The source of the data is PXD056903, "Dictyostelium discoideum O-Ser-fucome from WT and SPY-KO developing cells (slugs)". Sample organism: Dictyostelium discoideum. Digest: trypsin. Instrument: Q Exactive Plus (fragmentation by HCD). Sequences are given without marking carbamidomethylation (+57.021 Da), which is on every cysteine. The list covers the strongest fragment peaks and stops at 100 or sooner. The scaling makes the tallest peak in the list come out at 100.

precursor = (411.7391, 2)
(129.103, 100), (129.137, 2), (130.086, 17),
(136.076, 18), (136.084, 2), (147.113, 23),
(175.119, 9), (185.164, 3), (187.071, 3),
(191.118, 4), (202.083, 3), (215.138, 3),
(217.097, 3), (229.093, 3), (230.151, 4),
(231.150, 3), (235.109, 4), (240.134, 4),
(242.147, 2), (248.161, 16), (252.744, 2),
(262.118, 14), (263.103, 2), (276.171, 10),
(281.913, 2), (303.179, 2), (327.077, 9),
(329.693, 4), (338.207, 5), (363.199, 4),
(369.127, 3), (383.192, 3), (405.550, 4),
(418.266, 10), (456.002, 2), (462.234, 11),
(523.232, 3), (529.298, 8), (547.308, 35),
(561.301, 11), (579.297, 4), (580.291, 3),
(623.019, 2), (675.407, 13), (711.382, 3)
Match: FKEGLTK
Match probability: 99%
Modifications: none
Theoretical neutral mass: 821.4647 Da
Share of listed intensity explained: 65%
Bonds covered: 6 of 6
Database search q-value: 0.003
Residues the ladder does not order: none
Peak annotations: 147.113 y_1 +K, 248.161 y_2 +T, 418.266 y_4 +GL, 547.308 y_5 +E, 675.407 y_6 +K, 338.207 y_6^2+, 276.171 b_2 +FK, 462.234 b_4 +EG, 129.103 y_1-H2O, 130.086 y_1-NH3, 230.151 y_2-H2O, 529.298 y_5-H2O, 329.693 y_6-NH3^2+